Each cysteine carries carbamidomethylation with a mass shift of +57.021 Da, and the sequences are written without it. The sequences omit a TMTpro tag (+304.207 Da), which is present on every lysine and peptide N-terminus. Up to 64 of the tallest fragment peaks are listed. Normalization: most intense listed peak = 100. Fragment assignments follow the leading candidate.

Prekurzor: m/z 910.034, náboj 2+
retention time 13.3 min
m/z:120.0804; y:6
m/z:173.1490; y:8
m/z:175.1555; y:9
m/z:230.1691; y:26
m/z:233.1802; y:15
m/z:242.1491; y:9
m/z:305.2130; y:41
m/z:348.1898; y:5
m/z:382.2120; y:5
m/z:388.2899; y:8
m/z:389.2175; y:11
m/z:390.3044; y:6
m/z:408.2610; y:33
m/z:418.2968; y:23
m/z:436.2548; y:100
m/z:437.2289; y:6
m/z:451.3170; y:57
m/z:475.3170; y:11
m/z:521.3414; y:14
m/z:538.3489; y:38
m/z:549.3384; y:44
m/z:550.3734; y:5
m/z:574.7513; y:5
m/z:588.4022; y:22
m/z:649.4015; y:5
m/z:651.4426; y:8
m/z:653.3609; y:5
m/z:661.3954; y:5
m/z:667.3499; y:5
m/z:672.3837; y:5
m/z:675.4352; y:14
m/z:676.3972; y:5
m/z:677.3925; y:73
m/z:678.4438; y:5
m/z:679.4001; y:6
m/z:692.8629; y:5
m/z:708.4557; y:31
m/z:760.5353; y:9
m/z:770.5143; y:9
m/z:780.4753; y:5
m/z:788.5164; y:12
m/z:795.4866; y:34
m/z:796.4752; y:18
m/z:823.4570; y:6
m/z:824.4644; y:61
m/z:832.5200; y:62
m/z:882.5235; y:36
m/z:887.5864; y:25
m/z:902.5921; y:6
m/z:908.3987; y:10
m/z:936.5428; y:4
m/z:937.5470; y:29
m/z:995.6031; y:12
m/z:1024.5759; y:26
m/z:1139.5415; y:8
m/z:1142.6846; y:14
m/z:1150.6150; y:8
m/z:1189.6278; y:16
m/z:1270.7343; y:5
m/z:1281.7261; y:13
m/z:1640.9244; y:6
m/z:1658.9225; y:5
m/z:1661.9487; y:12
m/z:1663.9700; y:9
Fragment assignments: 451.3170 [y1] | 538.3489 [y2] | 651.4426 [y3] | 708.4557 [y4] | 795.4866 [y5] | 882.5235 [y6] | 995.6031 [y7] | 1142.6846 [y8] | 1270.7343 [y9] | 436.2548 [b1] | 549.3384 [b2] | 677.3925 [b3] | 824.4644 [b4] | 937.5470 [b5] | 1024.5759 [b6] | 1281.7261 [b9] | 1150.6150 [b8-H2O] | 408.2610 [a1] | 521.3414 [a2] | 649.4015 [a3] | 242.1491 [int. LQ] | 348.1898 [int. FIS] | 389.2175 [int. LQF] | 120.0804 [Imm-F] | 305.2130 [intact tag]
Hits:
1. MLQFISSGLSK (firm)
Modified residues: only the fixed ones
Elemental formula: C70[13C]14H141N15[15N]4O22S
Explained intensity: 63%
Backbone bonds with an ion: 10 of 10
Precursor neutral mass: 1818.053 Da
Peptide ends: one end was not made by the enzyme
Order not fixed by the main ion series: none

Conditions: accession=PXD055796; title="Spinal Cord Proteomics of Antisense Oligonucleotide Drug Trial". Species sampled: Homo sapiens. Sample conditions: run type: fraction series; material: spinal cord tissue; extract: high-pH reversed-phase peptide fraction; fraction: 55. For digestion, trypsin was used. Instrument: Orbitrap Astral, HCD.